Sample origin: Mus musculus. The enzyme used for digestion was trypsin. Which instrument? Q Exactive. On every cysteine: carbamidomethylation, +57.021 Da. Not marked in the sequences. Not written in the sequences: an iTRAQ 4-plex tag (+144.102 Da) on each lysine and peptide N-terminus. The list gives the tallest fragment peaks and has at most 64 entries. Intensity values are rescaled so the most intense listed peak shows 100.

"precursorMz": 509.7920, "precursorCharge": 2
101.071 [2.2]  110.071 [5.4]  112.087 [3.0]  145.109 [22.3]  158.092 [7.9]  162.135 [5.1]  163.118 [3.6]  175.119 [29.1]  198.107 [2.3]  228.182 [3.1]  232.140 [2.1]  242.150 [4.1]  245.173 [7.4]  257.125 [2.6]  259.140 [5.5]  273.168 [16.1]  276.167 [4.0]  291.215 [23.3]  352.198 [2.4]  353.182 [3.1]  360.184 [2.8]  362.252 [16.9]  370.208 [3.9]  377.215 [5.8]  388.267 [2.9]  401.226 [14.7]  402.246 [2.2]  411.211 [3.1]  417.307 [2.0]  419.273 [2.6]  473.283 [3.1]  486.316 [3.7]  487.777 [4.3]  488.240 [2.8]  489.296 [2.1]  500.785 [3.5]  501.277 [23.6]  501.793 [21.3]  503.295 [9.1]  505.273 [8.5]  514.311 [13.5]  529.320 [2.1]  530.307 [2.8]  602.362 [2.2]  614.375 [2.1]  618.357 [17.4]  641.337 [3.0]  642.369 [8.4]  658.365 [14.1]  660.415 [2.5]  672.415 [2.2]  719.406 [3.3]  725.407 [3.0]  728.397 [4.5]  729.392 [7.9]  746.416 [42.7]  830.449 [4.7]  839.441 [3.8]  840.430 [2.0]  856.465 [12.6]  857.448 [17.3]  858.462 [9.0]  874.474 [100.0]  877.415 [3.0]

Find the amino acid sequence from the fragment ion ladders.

The precursor has m/z 509.7920 and charge 2+, which gives a neutral mass of 1017.569 Da.

y ladder (C-terminus first), start = water + proton (19.018):
y1 175.119: +156.101 = R
y2 276.167: +101.048 = T
y3 377.215: +101.048 = T
y4 505.273: +128.058 = Q
y5 618.357: +113.084 = L/I
y6 746.416: +128.059 = Q
Difference between MH+ and the last y ion: 272.16 = Q with the terminal +144.10

The b ladder begins at 1.007 (a proton) and is read from the N-terminus:
b1 273.168: +272.161 = Q with the terminal +144.10
b2 401.226: +128.058 = Q
b3 514.311: +113.085 = L/I
b4 642.369: +128.058 = Q
The last b ion falls 358.20 short of MH+ minus water, which corresponds to a gap that this step does not resolve

The matched peptide is QQLQTTR, calculated mass 1017.569 Da. Note that the steps do not separate L from I.

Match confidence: confident
Labelled peaks:
746.416,y6+
175.119,y1+
501.277,parent-NH3++
145.109,whole tag
618.357,y5+
273.168,b1+
401.226,b2+
514.311,b3+
505.273,y4+
642.369,b4+
729.392,y6-NH3+
158.092,y1-NH3+
245.173,a1+
377.215,y3+
259.140,y2-NH3+
242.150,int QL
276.167,y2+
370.208,int QLQ
486.316,a3+
500.785,parent-H2O++
725.407,b5-H2O+
112.087,R-NH3 immonium
360.184,y3-NH3+
101.071,Q immonium
614.375,a4+